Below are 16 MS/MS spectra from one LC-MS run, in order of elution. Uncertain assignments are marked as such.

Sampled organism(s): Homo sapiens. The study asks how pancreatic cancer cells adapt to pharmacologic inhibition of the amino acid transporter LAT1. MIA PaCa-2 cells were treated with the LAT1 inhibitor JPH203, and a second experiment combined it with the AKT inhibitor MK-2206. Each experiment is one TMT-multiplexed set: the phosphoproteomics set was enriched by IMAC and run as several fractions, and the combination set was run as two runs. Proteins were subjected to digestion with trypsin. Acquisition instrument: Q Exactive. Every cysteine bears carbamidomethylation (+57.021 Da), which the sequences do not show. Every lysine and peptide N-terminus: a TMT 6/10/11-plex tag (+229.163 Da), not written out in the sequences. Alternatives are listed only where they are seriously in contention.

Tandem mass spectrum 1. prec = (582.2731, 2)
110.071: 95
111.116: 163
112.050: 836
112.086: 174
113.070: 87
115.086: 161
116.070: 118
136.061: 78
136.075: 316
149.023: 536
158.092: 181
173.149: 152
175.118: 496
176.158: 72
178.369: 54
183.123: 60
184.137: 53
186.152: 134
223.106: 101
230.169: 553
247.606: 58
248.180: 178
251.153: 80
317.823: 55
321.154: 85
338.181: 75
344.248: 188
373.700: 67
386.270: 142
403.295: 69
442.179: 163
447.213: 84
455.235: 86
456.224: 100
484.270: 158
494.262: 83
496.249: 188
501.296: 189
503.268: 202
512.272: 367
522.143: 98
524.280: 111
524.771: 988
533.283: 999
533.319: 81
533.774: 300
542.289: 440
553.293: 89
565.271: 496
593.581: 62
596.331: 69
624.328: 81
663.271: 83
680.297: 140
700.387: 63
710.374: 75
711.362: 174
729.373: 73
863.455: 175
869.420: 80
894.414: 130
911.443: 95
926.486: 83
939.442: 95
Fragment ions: y1 at 175.118; y2 at 338.181; y4 at 496.249; b1 at 386.270; b2 at 501.296; y1-NH3 at 158.092; y2-NH3 at 321.154; y5-H3PO4 at 565.271; y6-H3PO4 at 680.297; b2-NH3 at 484.270; parent-H3PO4^2 at 533.283; imm R-NH3 at 112.086; imm Y at 136.075; intact tag at 230.169
Proposed sequence: RDS[+79.9663]ASYR (95%)
Matched intensity: 35%
Protein's organism: Homo sapiens

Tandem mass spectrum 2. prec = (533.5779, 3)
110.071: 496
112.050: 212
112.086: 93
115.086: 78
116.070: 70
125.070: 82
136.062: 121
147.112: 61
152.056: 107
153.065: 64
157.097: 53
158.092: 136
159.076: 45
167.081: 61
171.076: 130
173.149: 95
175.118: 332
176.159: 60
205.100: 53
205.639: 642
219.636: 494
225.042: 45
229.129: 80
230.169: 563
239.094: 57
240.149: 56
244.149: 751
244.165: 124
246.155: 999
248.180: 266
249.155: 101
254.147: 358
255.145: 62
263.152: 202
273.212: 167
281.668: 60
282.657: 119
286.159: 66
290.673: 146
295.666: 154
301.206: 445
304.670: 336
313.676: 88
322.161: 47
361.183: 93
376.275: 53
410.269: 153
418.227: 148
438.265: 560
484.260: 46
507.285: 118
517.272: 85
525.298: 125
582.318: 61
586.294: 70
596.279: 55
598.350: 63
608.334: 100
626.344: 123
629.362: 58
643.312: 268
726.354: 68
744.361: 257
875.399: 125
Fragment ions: y1 at 175.118; y2 at 246.155; y3 at 361.183; y5 at 517.272; b1 at 301.206; b2 at 438.265; b2^2 at 219.636; b3 at 525.298; b3^2 at 263.152; b4 at 626.344; b4^2 at 313.676; y1-NH3 at 158.092; y2-NH3 at 229.129; y6-H3PO4 at 586.294; y7-H3PO4 at 643.312; y7-H3PO4^2 at 322.161; y8-H3PO4 at 744.361; y9-H3PO4 at 875.399; b3-H2O at 507.285; b3-H2O^2 at 254.147; b4-H2O at 608.334; b4-H2O^2 at 304.670; a1 at 273.212; a2 at 410.269; a4 at 598.350; internal-GV at 157.097; internal-TG at 159.076; imm H at 110.071; imm R-NH3 at 112.086; intact tag at 230.169
Proposed sequence: AHSTMTGS[+79.9663]GVDAR (99%)
Matched intensity: 62%
Protein's organism: Homo sapiens

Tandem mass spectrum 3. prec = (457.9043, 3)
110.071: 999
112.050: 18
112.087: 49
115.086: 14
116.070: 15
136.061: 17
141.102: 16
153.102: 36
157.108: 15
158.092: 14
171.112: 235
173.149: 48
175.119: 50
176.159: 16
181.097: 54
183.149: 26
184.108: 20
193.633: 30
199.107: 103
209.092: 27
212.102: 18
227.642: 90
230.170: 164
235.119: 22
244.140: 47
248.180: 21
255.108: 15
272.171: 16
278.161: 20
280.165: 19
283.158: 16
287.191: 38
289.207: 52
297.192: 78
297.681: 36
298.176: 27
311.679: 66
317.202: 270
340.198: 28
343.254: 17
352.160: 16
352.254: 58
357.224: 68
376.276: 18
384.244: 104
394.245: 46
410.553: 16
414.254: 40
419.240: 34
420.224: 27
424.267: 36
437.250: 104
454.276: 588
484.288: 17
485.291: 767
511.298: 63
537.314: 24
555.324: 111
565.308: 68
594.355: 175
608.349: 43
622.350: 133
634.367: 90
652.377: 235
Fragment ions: y1 at 175.119; b1 at 317.202; b2 at 414.254; b3 at 485.291; b4 at 622.350; b4^2 at 311.679; y1-H2O at 157.108; y1-NH3 at 158.092; y2-H3PO4 at 244.140; y3-H3PO4 at 357.224; y4-H3PO4 at 454.276; y4-H3PO4^2 at 227.642; y5-H3PO4 at 555.324; y6-H3PO4 at 652.377; a1 at 289.207; a4 at 594.355; internal-PT-CO at 171.112; internal-PT-H2O at 181.097; internal-PT at 199.107; internal-HP at 235.119; imm H at 110.071; imm R-NH3 at 112.087; intact tag at 230.170
Proposed sequence: SPAHPTPLS[+79.9663]R (99%)
Matched intensity: 76%
Protein's organism: Homo sapiens

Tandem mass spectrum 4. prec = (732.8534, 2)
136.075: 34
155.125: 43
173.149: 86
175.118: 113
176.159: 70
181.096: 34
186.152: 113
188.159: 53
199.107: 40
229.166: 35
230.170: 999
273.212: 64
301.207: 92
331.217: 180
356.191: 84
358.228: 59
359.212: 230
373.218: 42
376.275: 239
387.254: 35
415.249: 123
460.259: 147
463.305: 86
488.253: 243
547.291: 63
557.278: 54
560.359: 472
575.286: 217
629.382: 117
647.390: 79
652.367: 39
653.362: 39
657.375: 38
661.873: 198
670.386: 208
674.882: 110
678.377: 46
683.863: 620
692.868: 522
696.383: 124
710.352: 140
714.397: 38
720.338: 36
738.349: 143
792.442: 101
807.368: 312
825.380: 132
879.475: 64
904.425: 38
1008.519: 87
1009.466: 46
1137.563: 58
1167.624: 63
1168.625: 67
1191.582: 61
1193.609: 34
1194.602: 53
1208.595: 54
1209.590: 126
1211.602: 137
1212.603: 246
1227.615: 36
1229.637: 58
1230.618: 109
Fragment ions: y1 at 376.275; y2 at 463.305; y3 at 560.359; b1 at 359.212; b2 at 488.253; b3 at 575.286; b4 at 738.349; y4-H3PO4 at 629.382; y5-H3PO4 at 792.442; y6-H3PO4 at 879.475; y7-H3PO4 at 1008.519; b3-H2O at 557.278; b4-H2O at 720.338; b5-H3PO4 at 807.368; b6-H3PO4 at 904.425; a1 at 331.217; a2 at 460.259; a3 at 547.291; a4 at 710.352; parent-H3PO4^2 at 683.863; imm Y at 136.075; intact tag at 230.170
Proposed sequence: EESYS[+79.9663]PSK (99%)
Matched intensity: 55%
Protein's organism: Homo sapiens

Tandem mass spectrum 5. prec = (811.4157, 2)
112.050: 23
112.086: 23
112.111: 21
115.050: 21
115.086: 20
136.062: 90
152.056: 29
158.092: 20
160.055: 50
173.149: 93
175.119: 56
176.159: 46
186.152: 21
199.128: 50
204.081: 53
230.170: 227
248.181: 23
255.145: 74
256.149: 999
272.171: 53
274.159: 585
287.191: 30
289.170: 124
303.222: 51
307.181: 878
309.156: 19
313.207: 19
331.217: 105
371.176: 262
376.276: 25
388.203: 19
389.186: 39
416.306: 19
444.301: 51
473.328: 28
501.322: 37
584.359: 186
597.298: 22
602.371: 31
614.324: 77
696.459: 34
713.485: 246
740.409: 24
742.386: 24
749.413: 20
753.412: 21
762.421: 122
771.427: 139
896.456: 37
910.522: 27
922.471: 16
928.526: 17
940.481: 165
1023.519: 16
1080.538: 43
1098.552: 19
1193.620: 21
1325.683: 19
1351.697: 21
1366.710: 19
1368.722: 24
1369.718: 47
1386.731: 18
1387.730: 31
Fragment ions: y1 at 175.119; y2 at 272.171; y6 at 614.324; y7 at 742.386; y9 at 940.481; b1 at 331.217; b2 at 444.301; b3 at 501.322; y1-NH3 at 158.092; y2-NH3 at 255.145; y6-NH3 at 597.298; y9-H2O at 922.471; y10-H3PO4 at 1023.519; y11-H3PO4 at 1080.538; y12-H3PO4 at 1193.620; b4-H3PO4 at 584.359; b7-H3PO4 at 910.522; a1 at 303.222; a2 at 416.306; a3 at 473.328; parent-H3PO4^2 at 762.421; imm R-NH3 at 112.086; intact tag at 230.170
Proposed sequence: TLGT[+79.9663]PTQPGSTPR (85%) / another sequence or form (15%)
Matched intensity: 25%
Protein's organism: Homo sapiens

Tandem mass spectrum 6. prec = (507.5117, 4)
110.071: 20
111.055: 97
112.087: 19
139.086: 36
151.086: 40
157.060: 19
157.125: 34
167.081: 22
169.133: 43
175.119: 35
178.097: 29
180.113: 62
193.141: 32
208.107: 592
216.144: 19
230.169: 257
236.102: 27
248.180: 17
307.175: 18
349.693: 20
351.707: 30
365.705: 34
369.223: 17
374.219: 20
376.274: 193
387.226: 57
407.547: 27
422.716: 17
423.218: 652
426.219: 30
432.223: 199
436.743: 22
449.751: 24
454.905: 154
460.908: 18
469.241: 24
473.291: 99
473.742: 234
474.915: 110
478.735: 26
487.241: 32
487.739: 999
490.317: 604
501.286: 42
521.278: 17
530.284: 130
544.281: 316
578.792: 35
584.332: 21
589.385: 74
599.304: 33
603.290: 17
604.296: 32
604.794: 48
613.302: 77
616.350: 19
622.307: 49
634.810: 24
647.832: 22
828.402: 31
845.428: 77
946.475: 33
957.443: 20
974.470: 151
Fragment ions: y1 at 376.274; y2 at 490.317; y3 at 589.385; b4^2 at 365.705; b5 at 845.428; b5^2 at 423.218; b6 at 974.470; b6^2 at 487.739; b7^2 at 544.281; y2-NH3 at 473.291; b3-NH3 at 584.332; b5-NH3 at 828.402; b6-NH3 at 957.443; b6-H2O^2 at 478.735; b8-H3PO4^2 at 578.792; b9-H3PO4^2 at 622.307; a6 at 946.475; imm R-NH3 at 112.087; intact tag at 230.169
Proposed sequence: RSQEDEIS[+79.9663]SPVNK (70%) / RSQEDEISS[+79.9663]PVNK (25%)
These differ only in where the modification sits.
Protein's organism: Homo sapiens

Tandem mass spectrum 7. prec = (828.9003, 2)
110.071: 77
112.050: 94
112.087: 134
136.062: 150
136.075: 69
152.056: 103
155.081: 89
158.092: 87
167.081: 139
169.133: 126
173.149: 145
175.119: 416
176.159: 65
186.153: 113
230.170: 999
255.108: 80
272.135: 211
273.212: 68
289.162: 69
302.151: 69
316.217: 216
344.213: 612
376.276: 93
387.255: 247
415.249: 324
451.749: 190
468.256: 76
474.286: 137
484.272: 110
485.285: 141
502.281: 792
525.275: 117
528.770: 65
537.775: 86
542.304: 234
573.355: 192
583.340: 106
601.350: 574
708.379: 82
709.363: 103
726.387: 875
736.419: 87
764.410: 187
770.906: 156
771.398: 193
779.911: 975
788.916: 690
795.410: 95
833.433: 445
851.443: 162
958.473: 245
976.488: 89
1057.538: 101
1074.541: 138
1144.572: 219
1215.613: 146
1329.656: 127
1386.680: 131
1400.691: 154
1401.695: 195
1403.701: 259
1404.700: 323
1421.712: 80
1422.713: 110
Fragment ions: y1 at 175.119; y2 at 289.162; y4 at 485.285; y5 at 542.304; y7 at 726.387; b1 at 344.213; b2 at 415.249; b3 at 502.281; b4 at 601.350; b5 at 764.410; y1-NH3 at 158.092; y2-NH3 at 272.135; y4-NH3 at 468.256; y5-NH3 at 525.275; y7-H2O at 708.379; y7-NH3 at 709.363; y8-H3PO4 at 795.410; y9-H3PO4 at 958.473; y10-H3PO4 at 1057.538; y11-H3PO4 at 1144.572; y12-H3PO4 at 1215.613; b3-H2O at 484.272; b4-H2O at 583.340; b6-H3PO4 at 833.433; b9-H3PO4 at 1074.541; a1 at 316.217; a2 at 387.255; a3 at 474.286; a4 at 573.355; a5 at 736.419; parent-H3PO4^2 at 779.911; internal-GP at 155.081; imm R-NH3 at 112.087; imm Y at 136.075; intact tag at 230.170
Proposed sequence: NASVYS[+79.9663]PSGPVNR (98%)
Matched intensity: 69%
Protein's organism: Homo sapiens

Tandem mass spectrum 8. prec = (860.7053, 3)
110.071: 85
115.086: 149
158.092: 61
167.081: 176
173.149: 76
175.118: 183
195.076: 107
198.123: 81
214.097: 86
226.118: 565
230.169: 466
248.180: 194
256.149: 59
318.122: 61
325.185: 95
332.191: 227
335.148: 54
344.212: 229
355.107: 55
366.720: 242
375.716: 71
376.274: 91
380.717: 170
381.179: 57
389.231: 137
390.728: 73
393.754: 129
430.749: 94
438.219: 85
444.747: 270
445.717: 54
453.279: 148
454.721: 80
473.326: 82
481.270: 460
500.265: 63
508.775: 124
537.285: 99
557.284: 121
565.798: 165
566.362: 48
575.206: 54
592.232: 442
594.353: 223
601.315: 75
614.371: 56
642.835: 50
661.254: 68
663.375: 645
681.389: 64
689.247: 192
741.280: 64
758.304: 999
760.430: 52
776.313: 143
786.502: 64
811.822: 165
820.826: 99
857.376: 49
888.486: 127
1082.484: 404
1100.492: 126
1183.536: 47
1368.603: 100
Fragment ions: y1 at 175.118; y2 at 335.148; y4 at 592.232; b1 at 344.212; b2 at 481.270; b3 at 594.353; b4^2 at 381.179; y1-NH3 at 158.092; y2-NH3 at 318.122; y4-NH3 at 575.206; y5-H3PO4 at 661.254; y6-H3PO4 at 758.304; y7-H3PO4 at 857.376; y9-H3PO4 at 1082.484; y10-H3PO4 at 1183.536; y13-H3PO4 at 1368.603; b4-H3PO4 at 663.375; b4-H3PO4^2 at 332.191; b5-H3PO4 at 760.430; b5-H3PO4^2 at 380.717; b6-H3PO4 at 888.486; b6-H3PO4^2 at 444.747; b7-H3PO4^2 at 508.775; b8-H3PO4^2 at 537.285; b9-H3PO4^2 at 565.798; b10-H3PO4^2 at 601.315; a2 at 453.279; a3 at 566.362; internal-PQ-CO at 198.123; internal-PQ at 226.118; internal-PQV at 325.185; imm H at 110.071; intact tag at 230.169
Proposed sequence: NHLS[+79.9663]PQQGGATPQVPS[+79.9663]PCCR (95%)
Matched intensity: 68%
Protein's organism: Homo sapiens

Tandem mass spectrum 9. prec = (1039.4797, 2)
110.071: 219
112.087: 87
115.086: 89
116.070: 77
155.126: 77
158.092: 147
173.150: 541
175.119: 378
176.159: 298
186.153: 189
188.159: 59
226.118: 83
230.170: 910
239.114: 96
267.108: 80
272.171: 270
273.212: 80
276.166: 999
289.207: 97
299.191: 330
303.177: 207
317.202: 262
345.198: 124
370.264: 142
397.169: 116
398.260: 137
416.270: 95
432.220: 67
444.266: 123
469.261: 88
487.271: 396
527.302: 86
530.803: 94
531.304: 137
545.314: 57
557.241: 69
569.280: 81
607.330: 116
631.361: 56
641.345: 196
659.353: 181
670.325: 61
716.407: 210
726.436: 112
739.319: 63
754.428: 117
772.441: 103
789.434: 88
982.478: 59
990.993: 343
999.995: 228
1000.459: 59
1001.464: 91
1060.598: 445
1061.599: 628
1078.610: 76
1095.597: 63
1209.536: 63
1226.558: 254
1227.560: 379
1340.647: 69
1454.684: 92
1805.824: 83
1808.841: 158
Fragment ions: y1 at 175.119; y2 at 303.177; y3 at 432.220; y4 at 569.280; y5 at 670.325; y8 at 1000.459; y10 at 1226.558; b1 at 397.169; b4 at 739.319; y1-NH3 at 158.092; y10-NH3 at 1209.536; b2-H3PO4 at 398.260; b3-H3PO4 at 527.302; b4-H3PO4 at 641.345; b5-H3PO4 at 754.428; imm H at 110.071; imm R-NH3 at 112.087; intact tag at 230.170; y10 13C at 1227.560
Proposed sequence: S[+79.9663]VENLPECGITHEQR (99%)
Matched intensity: 31%
Protein's organism: Homo sapiens

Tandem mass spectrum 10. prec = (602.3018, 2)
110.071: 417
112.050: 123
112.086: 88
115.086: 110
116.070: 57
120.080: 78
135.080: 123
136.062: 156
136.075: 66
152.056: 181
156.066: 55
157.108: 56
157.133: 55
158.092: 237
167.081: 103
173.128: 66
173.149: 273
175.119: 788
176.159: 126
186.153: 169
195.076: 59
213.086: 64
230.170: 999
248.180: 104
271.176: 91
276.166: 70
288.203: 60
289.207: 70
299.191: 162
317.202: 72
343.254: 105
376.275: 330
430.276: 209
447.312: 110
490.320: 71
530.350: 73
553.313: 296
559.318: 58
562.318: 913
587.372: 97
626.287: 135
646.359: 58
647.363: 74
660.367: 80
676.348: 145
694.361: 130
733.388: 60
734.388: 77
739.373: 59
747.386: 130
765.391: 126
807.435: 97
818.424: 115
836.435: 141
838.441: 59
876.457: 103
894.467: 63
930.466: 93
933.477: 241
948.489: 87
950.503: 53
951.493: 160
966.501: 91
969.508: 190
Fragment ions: y1 at 175.119; y2 at 288.203; y4 at 430.276; y5 at 559.318; y6 at 660.367; y7 at 807.435; y1-H2O at 157.108; y1-NH3 at 158.092; y2-NH3 at 271.176; b4-H3PO4 at 676.348; b5-H3PO4 at 747.386; b6-H3PO4 at 818.424; parent-H3PO4^2 at 553.313; imm R-NH3 at 112.086; imm F at 120.080; intact tag at 230.170
Proposed sequence: S[+79.9663]FTEAAIR (98%)
Matched intensity: 36%
Protein's organism: Homo sapiens

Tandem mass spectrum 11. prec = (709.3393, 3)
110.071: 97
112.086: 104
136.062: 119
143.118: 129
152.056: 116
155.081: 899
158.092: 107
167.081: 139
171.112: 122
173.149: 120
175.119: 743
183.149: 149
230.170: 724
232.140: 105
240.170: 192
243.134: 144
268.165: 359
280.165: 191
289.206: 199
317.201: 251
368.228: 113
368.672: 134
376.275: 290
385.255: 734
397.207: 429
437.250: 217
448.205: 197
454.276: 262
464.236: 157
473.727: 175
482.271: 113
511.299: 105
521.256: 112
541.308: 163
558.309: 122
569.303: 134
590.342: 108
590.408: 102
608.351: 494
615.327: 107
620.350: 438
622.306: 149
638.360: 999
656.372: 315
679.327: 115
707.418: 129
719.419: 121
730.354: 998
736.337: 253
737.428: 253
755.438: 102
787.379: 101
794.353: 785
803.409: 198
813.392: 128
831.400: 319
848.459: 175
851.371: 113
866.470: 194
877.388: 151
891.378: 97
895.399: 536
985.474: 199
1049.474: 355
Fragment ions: y1 at 175.119; y3 at 385.255; y6 at 736.337; y6^2 at 368.672; b1 at 317.201; b2 at 464.236; b3 at 521.256; b4 at 622.306; b5 at 679.327; b6 at 794.353; b7 at 895.399; b9 at 1049.474; y1-NH3 at 158.092; y3-NH3 at 368.228; y4-H3PO4 at 454.276; y5-H3PO4 at 541.308; y6-H3PO4 at 638.360; y7-H3PO4 at 737.428; y8-H3PO4 at 866.470; y8-H2O^2 at 473.727; b4-CH4SO at 558.309; b5-CH4SO at 615.327; b6-CH4SO at 730.354; b7-CH4SO at 831.400; b7-H2O at 877.388; b9-CH4SO at 985.474; a1 at 289.206; internal-GL-CO at 143.118; internal-PG at 155.081; internal-GL at 171.112; internal-LE at 243.134; internal-PGL at 268.165; internal-PGLE at 397.207; imm R-NH3 at 112.086; intact tag at 230.170
Proposed sequence: SM[+15.9949]GTGDTPGLEVPSS[+79.9663]PLR (95%)
Matched intensity: 70%
Protein's organism: Homo sapiens

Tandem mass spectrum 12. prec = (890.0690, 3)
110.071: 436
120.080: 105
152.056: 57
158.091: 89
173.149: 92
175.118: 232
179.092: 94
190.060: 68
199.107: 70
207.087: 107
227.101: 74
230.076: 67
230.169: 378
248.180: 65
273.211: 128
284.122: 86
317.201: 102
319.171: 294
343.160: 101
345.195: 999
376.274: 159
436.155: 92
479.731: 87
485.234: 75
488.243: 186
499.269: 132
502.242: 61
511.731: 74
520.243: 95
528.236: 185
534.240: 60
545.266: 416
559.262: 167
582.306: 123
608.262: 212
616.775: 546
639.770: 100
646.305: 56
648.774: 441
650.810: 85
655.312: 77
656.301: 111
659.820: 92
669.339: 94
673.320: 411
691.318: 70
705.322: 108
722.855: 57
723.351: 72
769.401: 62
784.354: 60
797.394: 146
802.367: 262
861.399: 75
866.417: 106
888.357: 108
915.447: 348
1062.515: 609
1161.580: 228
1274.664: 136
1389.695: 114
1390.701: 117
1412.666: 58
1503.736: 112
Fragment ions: y1 at 175.118; y3 at 319.171; y5 at 545.266; y6 at 673.320; y7 at 802.367; y8 at 915.447; y9 at 1062.515; y10 at 1161.580; y11 at 1274.664; y12 at 1389.695; y13 at 1503.736; b1 at 345.195; b3 at 499.269; b4 at 646.305; b6 at 861.399; y1-NH3 at 158.091; y5-NH3 at 528.236; y6-H2O at 655.312; y6-NH3 at 656.301; y7-H2O at 784.354; b4-CH4SO at 582.306; b5-CH4SO at 669.339; b6-CH4SO at 797.394; b8-H3PO4^2 at 534.240; b10-H3PO4^2 at 648.774; b11-H3PO4^2 at 705.322; a1 at 317.201; internal-PE-CO at 199.107; internal-PE at 227.101; internal-ND at 230.076; internal-PEG at 284.122; internal-NDL at 343.160; imm H at 110.071; imm F at 120.080; intact tag at 230.169; y12 13C at 1390.701
Proposed sequence: DPGM[+15.9949]SQS[+79.9663]HNDLVFLEQPEGSR (80%) / DPGM[+15.9949]S[+79.9663]QSHNDLVFLEQPEGSR (20%)
These differ only in where the modification sits.
Protein's organism: Homo sapiens

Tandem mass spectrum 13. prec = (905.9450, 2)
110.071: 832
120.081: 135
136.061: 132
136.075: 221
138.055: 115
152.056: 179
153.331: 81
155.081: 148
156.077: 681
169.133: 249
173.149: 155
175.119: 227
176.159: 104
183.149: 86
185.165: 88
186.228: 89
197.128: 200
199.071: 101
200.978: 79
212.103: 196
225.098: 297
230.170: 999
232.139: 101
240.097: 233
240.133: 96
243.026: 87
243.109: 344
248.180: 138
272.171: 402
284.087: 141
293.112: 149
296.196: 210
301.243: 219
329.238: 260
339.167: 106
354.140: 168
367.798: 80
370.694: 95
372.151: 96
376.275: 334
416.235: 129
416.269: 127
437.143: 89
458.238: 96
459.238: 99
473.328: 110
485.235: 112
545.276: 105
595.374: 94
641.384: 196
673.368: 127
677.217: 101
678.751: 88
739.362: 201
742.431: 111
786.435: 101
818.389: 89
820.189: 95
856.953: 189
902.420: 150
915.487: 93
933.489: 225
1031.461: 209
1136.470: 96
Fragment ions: y1 at 156.077; y2 at 243.109; y3 at 372.151; y4 at 485.235; b1 at 329.238; b2 at 416.269; b5 at 739.362; b6 at 902.420; b7 at 1031.461; y2-H2O at 225.098; y3-H2O at 354.140; b5-H3PO4 at 641.384; b7-H3PO4 at 933.489; a1 at 301.243; parent-H3PO4^2 at 856.953; internal-PVV at 296.196; imm H at 110.071; imm Y at 136.075; intact tag at 230.170
Proposed sequence: VSS[+79.9663]GVYEPVVIESH (98%)
Matched intensity: 49%
Protein's organism: Homo sapiens

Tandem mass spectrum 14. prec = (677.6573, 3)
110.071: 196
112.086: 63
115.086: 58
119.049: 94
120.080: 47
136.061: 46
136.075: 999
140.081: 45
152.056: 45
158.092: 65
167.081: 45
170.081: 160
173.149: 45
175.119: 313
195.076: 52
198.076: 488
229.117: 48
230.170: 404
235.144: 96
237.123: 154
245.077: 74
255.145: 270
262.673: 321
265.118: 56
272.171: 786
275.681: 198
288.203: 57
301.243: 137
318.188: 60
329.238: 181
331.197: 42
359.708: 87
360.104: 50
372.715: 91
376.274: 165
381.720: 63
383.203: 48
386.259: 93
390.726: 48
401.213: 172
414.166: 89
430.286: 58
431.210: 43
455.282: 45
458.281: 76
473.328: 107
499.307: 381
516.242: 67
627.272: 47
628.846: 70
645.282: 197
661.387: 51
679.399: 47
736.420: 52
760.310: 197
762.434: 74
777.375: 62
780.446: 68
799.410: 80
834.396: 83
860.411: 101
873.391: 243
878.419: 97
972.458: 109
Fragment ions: y1 at 175.119; y2 at 272.171; y3 at 401.213; y4 at 516.242; y5 at 645.282; y6 at 760.310; y7 at 873.391; y8 at 972.458; b1 at 329.238; b2 at 430.286; y1-NH3 at 158.092; y2-NH3 at 255.145; y3-H2O at 383.203; y5-H2O at 627.272; b3-H3PO4 at 499.307; b5-H2O at 777.375; b6-H2O at 878.419; a1 at 301.243; internal-LD at 229.117; internal-TY-CO at 237.123; internal-DE at 245.077; internal-TY at 265.118; internal-DED at 360.104; imm R-NH3 at 112.086; imm Y at 136.075; intact tag at 230.170
Proposed sequence: VTS[+79.9663]PTTYVLDEDEPR (95%)
Matched intensity: 59%
Protein's organism: Homo sapiens

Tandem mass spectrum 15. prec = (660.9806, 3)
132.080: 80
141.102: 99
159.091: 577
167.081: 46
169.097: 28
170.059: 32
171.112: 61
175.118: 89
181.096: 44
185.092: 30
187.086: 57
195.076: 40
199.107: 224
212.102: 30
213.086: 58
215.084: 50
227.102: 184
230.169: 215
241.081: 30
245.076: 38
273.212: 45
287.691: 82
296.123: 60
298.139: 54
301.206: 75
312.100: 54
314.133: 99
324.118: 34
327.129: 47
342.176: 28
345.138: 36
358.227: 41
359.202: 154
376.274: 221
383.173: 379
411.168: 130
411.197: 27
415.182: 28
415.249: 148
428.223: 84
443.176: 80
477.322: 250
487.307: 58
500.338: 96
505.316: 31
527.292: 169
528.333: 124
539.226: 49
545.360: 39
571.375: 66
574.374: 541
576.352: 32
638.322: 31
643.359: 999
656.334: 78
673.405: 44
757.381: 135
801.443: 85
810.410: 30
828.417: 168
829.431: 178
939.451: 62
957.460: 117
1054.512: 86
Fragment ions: y1 at 175.118; y3 at 359.202; b1 at 301.206; b2 at 358.227; b3 at 415.249; b4 at 528.333; b5 at 643.359; b6 at 829.431; y3-NH3 at 342.176; y4-H3PO4 at 428.223; y5-H3PO4 at 527.292; y6-H3PO4 at 656.334; y7-H3PO4 at 757.381; y8-H3PO4 at 828.417; y9-H3PO4 at 957.460; y10-H3PO4 at 1054.512; a1 at 273.212; a4 at 500.338; a6 at 801.443; internal-PS-H2O at 167.081; internal-GL at 171.112; internal-PS at 185.092; internal-PE-CO at 199.107; internal-PE at 227.102; internal-PEA at 298.139; imm W at 159.091; intact tag at 230.169
Proposed sequence: AGGLDWPEATEVS[+79.9663]PSR (99%)
Matched intensity: 58%
Protein's organism: Homo sapiens

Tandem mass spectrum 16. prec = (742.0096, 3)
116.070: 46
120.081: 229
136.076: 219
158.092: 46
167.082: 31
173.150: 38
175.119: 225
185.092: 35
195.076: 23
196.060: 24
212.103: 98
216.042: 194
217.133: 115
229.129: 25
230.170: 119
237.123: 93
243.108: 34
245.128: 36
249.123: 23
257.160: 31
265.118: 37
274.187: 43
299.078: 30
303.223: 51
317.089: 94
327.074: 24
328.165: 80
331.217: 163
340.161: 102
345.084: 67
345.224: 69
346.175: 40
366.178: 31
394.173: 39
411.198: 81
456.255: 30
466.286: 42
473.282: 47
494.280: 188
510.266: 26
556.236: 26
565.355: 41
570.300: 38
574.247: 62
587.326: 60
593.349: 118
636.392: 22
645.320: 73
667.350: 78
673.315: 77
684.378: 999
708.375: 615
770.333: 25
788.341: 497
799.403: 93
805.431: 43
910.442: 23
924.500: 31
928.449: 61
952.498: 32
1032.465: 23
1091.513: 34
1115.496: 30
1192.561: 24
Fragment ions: y1 at 175.119; y2 at 274.187; y3 at 345.224; y4 at 473.282; y5 at 587.326; y6 at 684.378; y7 at 799.403; y8 at 928.449; y9 at 1091.513; y10 at 1192.561; b1 at 331.217; b2 at 574.247; b3 at 673.315; b4 at 788.341; b6 at 1032.465; y1-NH3 at 158.092; y2-NH3 at 257.160; y4-NH3 at 456.255; y5-NH3 at 570.300; y6-NH3 at 667.350; y8-H2O at 910.442; b2-H2O at 556.236; b4-H2O at 770.333; b7-H2O at 1115.496; a1 at 303.223; a3 at 645.320; internal-PN at 212.103; internal-PF-CO at 217.133; internal-TY-CO at 237.123; internal-NQ at 243.108; internal-PF at 245.128; internal-FT at 249.123; internal-TY at 265.118; internal-PFT-H2O at 328.165; internal-PNQ at 340.161; internal-PFT at 346.175; internal-PNQA at 411.198; internal-PNQAV at 510.266; imm F at 120.081; imm Y at 136.076; imm Y(ph) at 216.042; intact tag at 230.170
Proposed sequence: TY[+79.9663]VDPFTYEDPNQAVR (85%) / TYVDPFT[+79.9663]YEDPNQAVR (15%)
These differ only in where the modification sits.
Matched intensity: 73%
Protein's organism: Homo sapiens